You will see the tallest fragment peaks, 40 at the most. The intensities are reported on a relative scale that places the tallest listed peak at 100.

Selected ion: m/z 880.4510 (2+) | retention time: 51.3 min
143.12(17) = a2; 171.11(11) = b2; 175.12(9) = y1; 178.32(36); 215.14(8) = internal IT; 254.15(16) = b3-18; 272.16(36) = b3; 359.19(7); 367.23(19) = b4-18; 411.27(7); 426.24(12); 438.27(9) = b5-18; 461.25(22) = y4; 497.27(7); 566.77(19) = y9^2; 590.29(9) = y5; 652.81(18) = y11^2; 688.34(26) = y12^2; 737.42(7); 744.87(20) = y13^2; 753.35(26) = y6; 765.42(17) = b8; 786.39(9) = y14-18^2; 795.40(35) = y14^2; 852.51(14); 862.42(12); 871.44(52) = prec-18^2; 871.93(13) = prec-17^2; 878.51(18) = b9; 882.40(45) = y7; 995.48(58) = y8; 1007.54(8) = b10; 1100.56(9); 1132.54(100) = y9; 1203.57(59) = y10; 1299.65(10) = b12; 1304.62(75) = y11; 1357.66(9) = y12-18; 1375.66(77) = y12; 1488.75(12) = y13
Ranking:
- GITIATAHLEYETANR - almost certain, 99%
Modifications: none
Elemental formula: C76H122N22O26
Calculated mass: 1758.8901 Da
Precursor mass error: -1.5 ppm
Intensity explained: 88%
Cleavages seen: 12 of 15
Observed mass: 1758.887 Da
Order not fixed by the main ion series: G1-I2, T13-N15

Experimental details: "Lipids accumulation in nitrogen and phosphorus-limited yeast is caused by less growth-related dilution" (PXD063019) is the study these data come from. The study covers Yarrowia lipolytica and Rhodotorula toruloides. Experimental condition: strain: IFO0880; material: cells; method: label-free data-dependent acquisition, Orbitrap Fusion Lumos. Protease used: trypsin. Fragmentation = HCD.